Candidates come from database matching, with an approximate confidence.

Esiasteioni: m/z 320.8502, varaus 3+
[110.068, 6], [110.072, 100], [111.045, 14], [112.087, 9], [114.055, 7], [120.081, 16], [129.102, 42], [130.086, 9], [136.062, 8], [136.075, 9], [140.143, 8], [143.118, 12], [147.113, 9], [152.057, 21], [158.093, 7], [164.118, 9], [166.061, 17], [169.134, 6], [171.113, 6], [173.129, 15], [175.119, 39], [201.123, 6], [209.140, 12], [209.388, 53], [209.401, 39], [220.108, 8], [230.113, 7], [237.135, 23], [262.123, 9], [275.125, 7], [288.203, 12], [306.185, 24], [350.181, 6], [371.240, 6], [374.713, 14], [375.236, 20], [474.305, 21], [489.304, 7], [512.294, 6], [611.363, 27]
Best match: [+42.0106]-AVHHVSLR, probability 99%
Modified residues: acetylation on the N-terminus
Theoretical neutral mass: 959.5301 Da
Precursor mass error: -1.4 ppm
Share of listed intensity explained: 52%
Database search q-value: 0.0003
Protein: PDZ domain-containing protein (BOX15_Mlig012508g1, A0A267FTE1)
Protein's organism: Macrostomum lignano
Precursor neutral mass: 959.529 Da
Order not fixed by the main ion series: none
Assignments: imm(H) at 110.072, y1 at 175.119, y5 at 611.363, y5^2 at 306.185, int. VH at 237.135, y4 at 474.305, y3 at 375.236, int. SL-CO at 173.129, y6^2 at 374.713, int. VH-CO at 209.140, y2 at 288.203, imm(R-NH3) at 112.087, int. HH at 275.125, y1-NH3 at 158.093, b1 at 114.055, b3 at 350.181, int. SL at 201.123

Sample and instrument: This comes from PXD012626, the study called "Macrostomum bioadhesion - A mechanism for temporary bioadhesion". Species of origin: Macrostomum lignano. Conditions of this sample: strain: DV1. The protease used was trypsin. Instrument and fragmentation method: Q Exactive, HCD.